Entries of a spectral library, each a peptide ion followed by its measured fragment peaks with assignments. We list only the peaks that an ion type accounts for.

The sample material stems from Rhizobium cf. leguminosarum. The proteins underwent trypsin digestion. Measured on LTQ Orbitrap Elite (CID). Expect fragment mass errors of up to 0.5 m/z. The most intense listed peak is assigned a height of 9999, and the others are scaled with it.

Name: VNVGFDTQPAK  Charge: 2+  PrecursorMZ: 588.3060
```text
196.9/674 b2-NH3
213.9/4177 b2
313.0/2001 b3
315.1/3203 y3
370.1/516 b4
426.2/230 y4-NH3
443.1/696 y4
481.6/1286 y9^2+
500.1/1039 b5-NH3
517.2/933 b5
538.7/942 y10^2+
544.2/1207 y5
545.3/205 y5 isotope
579.2/1374 prec-H2O^2+
632.1/466 b6
659.2/3896 y6
660.2/1121 y6 isotope
806.3/2710 y7
807.2/1029 y7 isotope
843.4/272 b8-H2O
844.3/1072 b8-NH3
861.3/2218 b8
862.4/879 b8 isotope
863.4/9999 y8
864.4/3711 y8 isotope
962.4/5278 y9
963.4/2536 y9 isotope
1012.4/269 b10-NH3
1029.4/489 b10
1030.4/379 b10 isotope
1076.4/216 y10
```
Certainty: 0.99

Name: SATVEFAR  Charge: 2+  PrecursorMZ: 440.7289
```text
158.8/257 b2
259.9/208 b3
341.0/308 b4-H2O
352.5/403 y6-H2O^2+
361.5/1114 y6^2+
393.0/281 y3
431.5/9999 prec-H2O^2+
522.2/802 y4
523.0/112 y4 isotope
621.2/544 y5
722.3/947 y6
```
Certainty: 0.99

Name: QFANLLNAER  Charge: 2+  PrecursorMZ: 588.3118
```text
304.0/203 y2
375.0/364 y3
444.0/361 b4-NH3
489.1/1415 y4
490.0/320 y4 isotope
557.2/1712 b5-NH3
558.2/323 b5-NH3 isotope
579.2/9999 prec-H2O^2+
602.2/1608 y5
603.1/312 y5 isotope
670.2/646 b6-NH3
671.2/217 b6-NH3 isotope
715.3/411 y6
716.3/239 y6 isotope
829.4/425 y7
900.3/497 y8
901.4/134 y8 isotope
```
Certainty: 0.99

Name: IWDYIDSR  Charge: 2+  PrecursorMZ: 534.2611
```text
261.9/844 y2
271.9/1238 a2
299.9/2702 b2
376.9/627 y3
397.0/363 b3-H2O
414.9/1257 b3
477.6/1260 y7^2+
490.1/1328 y4
525.1/1067 prec-H2O^2+
550.1/402 a4
578.1/656 b4
653.1/1597 y5
654.1/416 y5 isotope
768.2/9999 y6
769.2/2192 y6 isotope
806.2/607 b6
954.2/1019 y7
955.3/568 y7 isotope
```
Certainty: 0.99

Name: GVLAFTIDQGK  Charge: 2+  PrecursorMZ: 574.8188
```text
270.0/2225 b3
313.0/1352 a4
332.0/1204 y3
341.0/2661 b4
447.0/3977 y4
460.1/2041 a5
488.1/3437 b5
489.2/1092 b5 isotope
496.6/5273 y9^2+
560.2/2737 y5
565.7/9999 prec-H2O^2+
589.2/2820 b6
590.2/779 b6 isotope
661.2/5854 y6
684.3/1505 b7-H2O
702.3/2055 b7
790.3/724 y7-H2O
808.3/8656 y7
809.3/1193 y7 isotope
817.3/1061 b8
879.4/4028 y8
880.4/715 y8 isotope
945.3/939 b9
992.4/1819 y9
```
Certainty: 0.99